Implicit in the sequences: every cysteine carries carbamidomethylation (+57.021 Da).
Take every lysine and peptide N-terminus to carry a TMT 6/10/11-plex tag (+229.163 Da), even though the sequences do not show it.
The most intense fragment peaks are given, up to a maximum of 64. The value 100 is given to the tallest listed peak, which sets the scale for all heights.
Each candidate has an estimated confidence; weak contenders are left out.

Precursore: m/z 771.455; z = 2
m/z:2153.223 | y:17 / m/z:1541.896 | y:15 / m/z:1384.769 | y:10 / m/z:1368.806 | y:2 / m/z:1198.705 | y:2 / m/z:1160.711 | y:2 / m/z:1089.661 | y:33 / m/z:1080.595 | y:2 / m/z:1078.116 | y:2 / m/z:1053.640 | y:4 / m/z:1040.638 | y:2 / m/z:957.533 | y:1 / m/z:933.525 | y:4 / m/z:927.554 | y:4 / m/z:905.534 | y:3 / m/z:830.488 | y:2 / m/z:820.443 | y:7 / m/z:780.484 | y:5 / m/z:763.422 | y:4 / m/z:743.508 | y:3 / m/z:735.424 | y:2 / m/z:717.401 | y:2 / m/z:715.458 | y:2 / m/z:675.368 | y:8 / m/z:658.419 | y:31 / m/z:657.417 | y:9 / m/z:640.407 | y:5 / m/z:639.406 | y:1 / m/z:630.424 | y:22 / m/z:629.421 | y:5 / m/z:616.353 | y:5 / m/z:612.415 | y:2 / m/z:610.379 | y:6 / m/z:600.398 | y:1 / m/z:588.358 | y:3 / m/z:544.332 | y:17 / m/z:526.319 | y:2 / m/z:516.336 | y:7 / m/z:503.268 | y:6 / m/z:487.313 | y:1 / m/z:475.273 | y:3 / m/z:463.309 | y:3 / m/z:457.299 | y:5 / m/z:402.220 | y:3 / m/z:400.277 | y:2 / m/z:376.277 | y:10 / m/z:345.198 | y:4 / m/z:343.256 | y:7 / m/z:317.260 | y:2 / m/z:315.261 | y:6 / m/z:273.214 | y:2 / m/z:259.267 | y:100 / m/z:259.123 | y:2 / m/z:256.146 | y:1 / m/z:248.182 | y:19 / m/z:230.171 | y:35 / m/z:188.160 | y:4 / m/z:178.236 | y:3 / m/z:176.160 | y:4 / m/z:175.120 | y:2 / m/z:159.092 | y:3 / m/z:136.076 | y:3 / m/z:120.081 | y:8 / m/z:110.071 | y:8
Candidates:
1) NGTLFGIFSK 0.90
PTMs: only the fixed ones; Chemical formula: C67[13C]8H118N14[15N]2O18; Monoisotopic mass: 1540.9019 Da; Cleavages seen: 7 of 9; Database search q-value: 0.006; Protein match: Aspartate-proton symporter (yveA, O07002); Location: 323-332; Species: Bacillus subtilis; Neutral mass: 1540.895 Da; Residues the ladder does not order: G2-T3, G6-I7
Labelled peaks: 376.28 is y1+ | 463.31 is y2+ | 610.38 is y3+ | 780.48 is y5+ | 927.55 is y6+ | 1040.64 is y7+ | 1198.71 is y9+ | 120.08 is imm. F | 230.17 is cleaved tag

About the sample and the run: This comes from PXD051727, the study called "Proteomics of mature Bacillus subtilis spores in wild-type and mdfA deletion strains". The sample originates from Bacillus subtilis PY79. Sample details: strain: PY79; material: mature spores; extract: high pH reversed-phase peptide fraction; fraction: 7. Enzyme: trypsin. These spectra were measured on Orbitrap Fusion.